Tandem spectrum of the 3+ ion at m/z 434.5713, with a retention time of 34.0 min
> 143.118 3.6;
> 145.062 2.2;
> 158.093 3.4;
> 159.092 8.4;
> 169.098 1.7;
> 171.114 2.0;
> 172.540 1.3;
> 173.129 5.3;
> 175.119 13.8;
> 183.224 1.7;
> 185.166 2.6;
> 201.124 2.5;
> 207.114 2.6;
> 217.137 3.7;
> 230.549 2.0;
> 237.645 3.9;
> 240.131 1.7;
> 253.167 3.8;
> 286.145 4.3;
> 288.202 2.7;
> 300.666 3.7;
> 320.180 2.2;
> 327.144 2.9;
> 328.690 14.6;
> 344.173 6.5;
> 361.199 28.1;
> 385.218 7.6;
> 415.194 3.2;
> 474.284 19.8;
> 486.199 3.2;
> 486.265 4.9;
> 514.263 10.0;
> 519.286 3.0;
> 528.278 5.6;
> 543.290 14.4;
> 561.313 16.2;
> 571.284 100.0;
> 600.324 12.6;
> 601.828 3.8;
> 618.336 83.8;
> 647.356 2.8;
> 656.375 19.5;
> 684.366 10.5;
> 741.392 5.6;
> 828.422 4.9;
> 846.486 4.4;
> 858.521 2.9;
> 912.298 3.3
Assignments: internal GI-CO = 143.118, internal GS = 145.062, y1-NH3+ = 158.093, W immonium = 159.092, internal GI = 171.114, internal SL-CO = 173.129, y1+ = 175.119, internal SL = 201.124, y3++ = 237.645, b2-NH3+ = 253.167, b5++ = 286.145, y5-H2O++ = 300.666, y2-NH3+ = 344.173, y2+ = 361.199, b3+ = 385.218, y3+ = 474.284, a4+ = 486.265, b4+ = 514.263, a5+ = 543.290, y4+ = 561.313, b5+ = 571.284, y5-H2O+ = 600.324, y5+ = 618.336, a6+ = 656.375, b6+ = 684.366, b7+ = 741.392, b8+ = 828.422
Top hit: IRDEGIGSLWR
Posterior probability: 99%
PTMs: none
Monoisotopic mass: 1300.6888 Da
Bonds covered: 8 of 10
Peptide ends: one end was not made by the enzyme
Residues whose order the peaks leave open: I1-D3

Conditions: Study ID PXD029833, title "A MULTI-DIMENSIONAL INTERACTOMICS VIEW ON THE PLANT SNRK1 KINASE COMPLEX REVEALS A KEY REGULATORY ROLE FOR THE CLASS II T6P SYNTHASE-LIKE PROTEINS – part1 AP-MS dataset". The analysed material came from Arabidopsis thaliana. Peptides were produced with trypsin as the protease.